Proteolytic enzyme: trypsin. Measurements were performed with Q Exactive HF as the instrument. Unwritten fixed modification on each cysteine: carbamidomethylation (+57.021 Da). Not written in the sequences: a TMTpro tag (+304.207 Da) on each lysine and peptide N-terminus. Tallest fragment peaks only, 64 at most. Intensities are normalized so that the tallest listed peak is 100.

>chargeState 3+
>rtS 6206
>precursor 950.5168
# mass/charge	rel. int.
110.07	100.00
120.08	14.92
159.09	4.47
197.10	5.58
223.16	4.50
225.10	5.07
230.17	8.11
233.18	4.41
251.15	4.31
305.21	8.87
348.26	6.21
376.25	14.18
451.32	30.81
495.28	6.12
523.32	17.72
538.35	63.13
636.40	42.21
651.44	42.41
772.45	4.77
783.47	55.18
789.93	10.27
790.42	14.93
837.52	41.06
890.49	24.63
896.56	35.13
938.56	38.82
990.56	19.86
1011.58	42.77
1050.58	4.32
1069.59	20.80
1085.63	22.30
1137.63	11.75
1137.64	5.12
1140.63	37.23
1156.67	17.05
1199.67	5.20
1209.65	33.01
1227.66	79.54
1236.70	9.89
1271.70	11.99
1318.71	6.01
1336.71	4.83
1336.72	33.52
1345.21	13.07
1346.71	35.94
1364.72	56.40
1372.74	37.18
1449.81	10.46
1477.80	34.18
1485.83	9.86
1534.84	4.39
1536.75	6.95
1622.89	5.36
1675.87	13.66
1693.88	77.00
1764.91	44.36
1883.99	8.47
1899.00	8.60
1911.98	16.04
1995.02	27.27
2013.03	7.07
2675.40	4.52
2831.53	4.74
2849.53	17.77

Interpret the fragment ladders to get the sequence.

Taking the precursor at m/z 950.5168 with its charge of 3+, we get a neutral mass of 2848.529 Da.

Here is the y series, read from the C-terminus and starting from water plus a proton (19.018):
y1 451.32: +432.30 = K(+304.21)
y2 538.35: +87.03 = S
y3 651.44: +113.09 = L/I
y4 837.52: +186.08 = W
y5 938.56: +101.04 = T
y6 1085.63: +147.07 = F
y7 1156.67: +71.04 = A
y8 1271.70: +115.03 = D
y9 1372.74: +101.04 = T
y10 1485.83: +113.09 = L/I
y11 1622.89: +137.06 = H
Beyond the last y ion, up to the whole peptide (MH+): 1226.65 = a gap, left open

b series from the N-terminal end, starting value H+ (1.007):
b1 376.25: +375.24 = A with the terminal +304.21
b2 523.32: +147.07 = F
b3 636.40: +113.08 = L/I
b4 783.47: +147.07 = F
b5 896.56: +113.09 = L/I
b6 1011.58: +115.02 = D
b7 1140.63: +129.05 = E
b8 1227.66: +87.03 = S
b9 1364.72: +137.06 = H
b10 1477.80: +113.08 = L/I
b12 1693.88: +216.08 = a gap, perhaps D + T, or E + S
b13 1764.91: +71.03 = A
b14 1911.98: +147.07 = F
b15 2013.03: +101.05 = T

AFIFIDESHITDAFTWLSK matches; calculated mass 2848.530 Da. The masses do not tell L from I, so that choice is not read from the ladders.

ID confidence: almost certain, 99%
Ion assignments:
110.07 → immonium H
1227.66 → b(8)
1693.88 → b(12)
538.35 → y(2)
1364.72 → b(9)
783.47 → b(4)
1764.91 → b(13)
1011.58 → b(6)
651.44 → y(3)
636.40 → b(3)
837.52 → y(4)
938.56 → y(5)
1140.63 → b(7)
1372.74 → y(9)
1346.71 → b(9)-H2O
896.56 → b(5)
1477.80 → b(10)
1336.72 → a(9)
1209.65 → b(8)-H2O
451.32 → y(1)
1995.02 → b(15)-H2O
1085.63 → y(6)
2849.53 → prec
523.32 → b(2)
1156.67 → y(7)
1911.98 → b(14)
790.42 → b(11)++ M+1
120.08 → immonium F
376.25 → b(1)
1675.87 → b(12)-H2O
1271.70 → y(8)
1449.81 → a(10)
789.93 → b(11)++
1485.83 → y(10)
305.21 → cleaved tag
1883.99 → a(14)
2013.03 → b(15)
348.26 → a(1)
197.10 → internal-SH-CO
1622.89 → y(11)
1199.67 → a(8)
225.10 → internal-SH
223.16 → internal-HI-CO
159.09 → immonium W
251.15 → internal-HI